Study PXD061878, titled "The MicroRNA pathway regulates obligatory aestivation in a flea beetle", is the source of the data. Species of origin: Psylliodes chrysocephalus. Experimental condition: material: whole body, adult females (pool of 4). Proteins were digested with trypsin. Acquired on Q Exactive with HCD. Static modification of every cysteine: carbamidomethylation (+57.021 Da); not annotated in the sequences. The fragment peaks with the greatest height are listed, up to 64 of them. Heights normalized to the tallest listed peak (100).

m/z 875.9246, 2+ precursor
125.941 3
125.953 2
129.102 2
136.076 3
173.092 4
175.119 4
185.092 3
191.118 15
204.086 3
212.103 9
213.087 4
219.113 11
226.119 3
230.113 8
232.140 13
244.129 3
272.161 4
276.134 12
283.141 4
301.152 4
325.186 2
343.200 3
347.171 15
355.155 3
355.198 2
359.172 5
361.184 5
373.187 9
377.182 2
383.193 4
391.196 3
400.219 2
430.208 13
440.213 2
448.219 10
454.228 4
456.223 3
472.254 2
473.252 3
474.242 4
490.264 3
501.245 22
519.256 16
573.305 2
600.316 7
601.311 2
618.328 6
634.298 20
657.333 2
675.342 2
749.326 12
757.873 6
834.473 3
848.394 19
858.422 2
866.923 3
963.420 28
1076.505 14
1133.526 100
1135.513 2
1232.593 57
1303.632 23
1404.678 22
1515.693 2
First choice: AFQTAVGLDVDCLEGR [very strong, 99%]
Modifications: only the fixed ones | Calculated monoisotopic mass: 1749.8356 Da | Explained intensity: 85% | Species: Psylliodes chrysocephalus | Observed mass: 1749.835 Da
Marked peaks:
ion	m/z
internal TA	173.092
y1	175.119
a2	191.118
internal QT-H2O	212.103
b2	219.113
internal QT	230.113
y2	232.140
internal TAV	272.161
internal FQ	276.134
internal QTA-H2O	283.141
internal QTA	301.152
b3	347.171
internal FQT-H2O	359.172
y3	361.184
internal FQT	377.182
internal QTAV	400.219
b4-H2O	430.208
b4	448.219
b5-H2O	501.245
b5	519.256
b6-H2O	600.316
b6	618.328
y5	634.298
b7-H2O	657.333
b7	675.342
y6	749.326
y14-H2O(2+)	757.873
y7	848.394
parent-H2O(2+)	866.923
y8	963.420
y9	1076.505
y10	1133.526
y11	1232.593
y12	1303.632
y13	1404.678